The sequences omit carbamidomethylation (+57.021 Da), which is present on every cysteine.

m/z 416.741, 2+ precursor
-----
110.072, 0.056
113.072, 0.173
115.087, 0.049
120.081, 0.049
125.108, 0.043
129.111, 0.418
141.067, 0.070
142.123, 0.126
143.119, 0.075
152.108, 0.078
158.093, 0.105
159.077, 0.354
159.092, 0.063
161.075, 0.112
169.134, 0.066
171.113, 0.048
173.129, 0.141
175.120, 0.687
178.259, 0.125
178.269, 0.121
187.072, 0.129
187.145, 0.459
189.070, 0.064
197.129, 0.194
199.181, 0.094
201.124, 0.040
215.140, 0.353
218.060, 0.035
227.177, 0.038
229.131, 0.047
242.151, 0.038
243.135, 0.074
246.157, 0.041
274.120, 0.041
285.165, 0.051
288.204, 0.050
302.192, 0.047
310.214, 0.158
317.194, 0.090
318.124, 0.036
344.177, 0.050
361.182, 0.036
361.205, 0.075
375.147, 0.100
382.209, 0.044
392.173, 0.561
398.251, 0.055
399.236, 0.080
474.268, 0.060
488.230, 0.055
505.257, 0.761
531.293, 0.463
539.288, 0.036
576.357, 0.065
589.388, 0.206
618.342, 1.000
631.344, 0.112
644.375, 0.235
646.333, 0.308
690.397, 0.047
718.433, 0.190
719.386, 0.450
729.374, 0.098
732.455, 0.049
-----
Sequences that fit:
- LTLLGCR: firm
PTMs: only the fixed ones
Explained intensity: 51%
Cleavages seen: 5 of 6
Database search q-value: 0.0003
Organism: Rhizobium etli
Stretches of unproven order: G5-C6
Fragment ions:
175.12 → y1 +R
392.17 → y3 +GC
505.26 → y4 +L
618.34 → y5 +L
719.39 → y6 +T
215.14 → b2 +LT
158.09 → y1-NH3
318.12 → y2-NH3
375.15 → y3-NH3
488.23 → y4-NH3
197.13 → b2-H2O
310.21 → b3-H2O
187.15 → a2
143.12 → int(LG-CO)
171.11 → int(LG)
199.18 → int(LL-CO)
218.06 → int(GC)
227.18 → int(LL)

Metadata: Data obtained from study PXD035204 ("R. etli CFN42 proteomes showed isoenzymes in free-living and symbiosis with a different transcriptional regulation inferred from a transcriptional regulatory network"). The sample comes from Rhizobium etli CFN 42. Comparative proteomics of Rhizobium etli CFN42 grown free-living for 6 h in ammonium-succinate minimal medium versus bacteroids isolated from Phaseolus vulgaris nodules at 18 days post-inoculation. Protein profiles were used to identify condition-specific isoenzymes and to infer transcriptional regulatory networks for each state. Recorded for this sample: strain: CFN42; material: bacteroids from root nodules; setting: symbiosis with Phaseolus vulgaris; time: 18 days post-inoculation. Digest: trypsin. The instrument in this experiment was LTQ; ions were fragmented by HCD.